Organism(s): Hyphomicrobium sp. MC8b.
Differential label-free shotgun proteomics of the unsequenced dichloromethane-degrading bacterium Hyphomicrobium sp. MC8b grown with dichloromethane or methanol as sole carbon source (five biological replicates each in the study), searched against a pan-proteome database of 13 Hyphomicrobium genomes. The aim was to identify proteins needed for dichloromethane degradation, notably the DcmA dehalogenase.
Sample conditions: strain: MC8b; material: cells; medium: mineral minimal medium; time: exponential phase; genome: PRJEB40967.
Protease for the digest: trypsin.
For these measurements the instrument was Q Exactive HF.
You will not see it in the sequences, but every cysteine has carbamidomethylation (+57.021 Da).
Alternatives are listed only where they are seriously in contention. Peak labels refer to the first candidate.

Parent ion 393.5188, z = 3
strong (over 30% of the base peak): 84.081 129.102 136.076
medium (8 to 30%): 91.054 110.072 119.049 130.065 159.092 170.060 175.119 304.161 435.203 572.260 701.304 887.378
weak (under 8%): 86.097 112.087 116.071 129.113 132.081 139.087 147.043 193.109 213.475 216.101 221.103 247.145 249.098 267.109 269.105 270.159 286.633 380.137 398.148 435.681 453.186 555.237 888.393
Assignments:
m/z 175.119: y1 +R
m/z 304.161: y2 +E
m/z 435.203: y3 +M
m/z 572.260: y4 +H
m/z 286.633: y4++
m/z 701.304: y5 +E
m/z 887.378: y6 +W
m/z 555.237: y4-NH3
m/z 435.681: y6-NH3++
m/z 249.098: int. EH-H2O
m/z 267.109: int. EH
m/z 269.105: int. HM
m/z 380.137: int. EHM-H2O
m/z 398.148: int. EHM
m/z 453.186: int. WEH
m/z 84.081: imm. K-NH3
m/z 110.072: imm. H
m/z 112.087: imm. R-NH3
m/z 129.113: imm. R
m/z 136.076: imm. Y
m/z 159.092: imm. W
Putative peptide: YKWEHMER
How sure: 99%
Formula: C53H75N15O14S
Theoretical neutral mass: 1177.5339 Da
Mass error: +0.6 ppm
Share of listed intensity explained: 71%
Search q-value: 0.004
Source protein: Methanol dehydrogenase (Cytochrome) large subunit apoprotein (SAMN04488557_2193, A0A1I7NHC5)
Cleavage: one end was not made by the enzyme
Residues the ladder does not order: Y1-K2